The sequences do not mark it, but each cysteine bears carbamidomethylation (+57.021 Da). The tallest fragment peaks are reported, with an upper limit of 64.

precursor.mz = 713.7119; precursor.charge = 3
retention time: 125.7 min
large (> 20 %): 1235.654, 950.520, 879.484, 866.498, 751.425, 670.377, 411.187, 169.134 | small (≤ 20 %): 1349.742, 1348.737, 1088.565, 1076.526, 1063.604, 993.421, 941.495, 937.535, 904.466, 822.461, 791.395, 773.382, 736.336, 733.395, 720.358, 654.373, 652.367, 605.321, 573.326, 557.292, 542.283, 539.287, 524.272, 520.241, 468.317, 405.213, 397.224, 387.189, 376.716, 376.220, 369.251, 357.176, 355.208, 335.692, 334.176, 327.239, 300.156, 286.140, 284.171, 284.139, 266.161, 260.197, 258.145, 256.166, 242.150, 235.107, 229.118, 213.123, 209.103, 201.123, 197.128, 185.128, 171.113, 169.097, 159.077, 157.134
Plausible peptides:
1. TGVEGLYAIGDIAGAPWLAHK - 0.99
Modified residues: none
Elemental formula: C99H151N25O28
Theoretical neutral mass: 2138.1160 Da
Backbone bonds with an ion: 15 of 20
Order not shown by the fragments: T1-G2, G5-L6, G10-D11, W17-L18, H20-K21
Fragment annotation: 751.425 (y6), 879.484 (y8), 950.520 (y9), 1235.654 (y12), 284.171 (y2), 159.077 (b2), 286.140 (internal GVE), 258.145 (b3), 941.495 (y18++), 791.395 (b8), 355.208 (y3), 1076.526 (b11), 266.161 (y2-H2O), 405.213 (internal GLYA), 357.176 (internal AIGD), 376.220 (y6++), 334.176 (internal GLY), 605.321 (internal PWLAH), 557.292 (b6), 300.156 (internal EGL), 773.382 (b8-H2O), 822.461 (y7), 720.358 (b7), 1063.604 (y10), 1349.742 (y13 13C), 654.373 (y5), 1348.737 (y13), 387.189 (b4), 397.224 (internal PWL), 539.287 (b6-H2O)
Further peaks fit a co-eluting peptide: VAALLSGDVDFIAPVPPTDLK (3+, m/z 713.40): 171.113 (b2), 242.150 (b3), 260.197 (y2), 468.317 (b5), 573.326 (y5), 670.377 (y6), 866.498 (y8), 937.535 (y9), 1088.565 (b11)

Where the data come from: Species listed for the study: Alteromonas macleodii and Ruegeria pomeroyi DSS-3. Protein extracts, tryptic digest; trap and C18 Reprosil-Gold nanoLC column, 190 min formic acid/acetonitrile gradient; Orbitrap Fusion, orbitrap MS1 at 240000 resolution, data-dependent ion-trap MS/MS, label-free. Recorded for this sample: strain: DSS-3; material: cells; medium: acetate. Enzyme: trypsin. The measurements were made on Orbitrap Fusion.